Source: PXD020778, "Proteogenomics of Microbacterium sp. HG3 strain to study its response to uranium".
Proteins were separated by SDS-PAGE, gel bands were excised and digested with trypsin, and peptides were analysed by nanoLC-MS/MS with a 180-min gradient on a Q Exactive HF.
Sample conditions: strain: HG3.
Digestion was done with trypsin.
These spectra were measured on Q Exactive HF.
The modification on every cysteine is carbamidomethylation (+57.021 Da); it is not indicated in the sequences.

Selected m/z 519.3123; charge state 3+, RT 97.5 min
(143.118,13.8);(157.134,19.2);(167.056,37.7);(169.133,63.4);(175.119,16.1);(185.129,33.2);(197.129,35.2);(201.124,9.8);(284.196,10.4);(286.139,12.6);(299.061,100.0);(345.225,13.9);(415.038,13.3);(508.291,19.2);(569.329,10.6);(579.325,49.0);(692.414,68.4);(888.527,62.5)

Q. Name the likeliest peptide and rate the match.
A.
#1 IAVVDGIPVIAYGIR (confidence 99%)

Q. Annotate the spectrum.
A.
| m/z | ion |
|---|---|
| 157.134 | a2 |
| 169.133 | internal-PV-CO |
| 175.119 | y1 |
| 185.129 | b2 |
| 197.129 | internal-PV |
| 284.196 | b3 |
| 286.139 | internal-DGI |
| 345.225 | y3 |
| 508.291 | y4 |
| 579.325 | y5 |
| 692.414 | y6 |
| 888.527 | y8 |

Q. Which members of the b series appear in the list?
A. b2 and b3.

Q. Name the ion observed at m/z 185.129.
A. The ion at m/z 185.129 is b2, corresponding to the first 2 residues (IA), charge 1+.

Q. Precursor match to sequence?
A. The error is +1.1 ppm, given a calculated m/z of 519.3117.

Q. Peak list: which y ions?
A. y1, y3, y4, y5, y6 and y8.